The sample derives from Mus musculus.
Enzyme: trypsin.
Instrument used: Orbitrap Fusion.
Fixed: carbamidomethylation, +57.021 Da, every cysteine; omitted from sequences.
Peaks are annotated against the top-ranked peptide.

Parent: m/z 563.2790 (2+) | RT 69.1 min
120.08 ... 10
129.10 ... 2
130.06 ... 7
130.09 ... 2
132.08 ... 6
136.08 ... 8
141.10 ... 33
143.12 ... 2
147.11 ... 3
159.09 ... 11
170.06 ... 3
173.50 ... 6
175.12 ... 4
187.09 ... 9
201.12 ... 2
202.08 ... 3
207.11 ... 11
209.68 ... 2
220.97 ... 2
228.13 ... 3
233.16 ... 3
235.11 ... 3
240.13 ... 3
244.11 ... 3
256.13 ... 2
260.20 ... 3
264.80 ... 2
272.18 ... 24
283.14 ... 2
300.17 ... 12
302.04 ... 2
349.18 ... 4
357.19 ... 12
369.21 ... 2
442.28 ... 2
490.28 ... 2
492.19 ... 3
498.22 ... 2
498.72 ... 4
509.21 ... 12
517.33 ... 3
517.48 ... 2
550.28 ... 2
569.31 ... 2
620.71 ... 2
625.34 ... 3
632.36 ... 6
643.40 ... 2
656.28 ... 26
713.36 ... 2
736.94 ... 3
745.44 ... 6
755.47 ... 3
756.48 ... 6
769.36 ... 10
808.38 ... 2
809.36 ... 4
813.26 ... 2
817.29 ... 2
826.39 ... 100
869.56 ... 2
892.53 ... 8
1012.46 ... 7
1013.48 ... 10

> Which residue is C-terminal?
Arginine, written R.

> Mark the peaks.
120.08,imm F
159.09,imm W
175.12,y1
244.11,internal WG
272.18,a2
300.17,b2
349.18,y3
357.19,b3
492.19,y4-NH3
498.22,y8-NH3 2+
509.21,y4
656.28,y5
769.36,y6
808.38,y7-H2O
809.36,y7-NH3
826.39,y7
1012.46,y8

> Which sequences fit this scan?
LWGLFCSSR
Certainty: 99%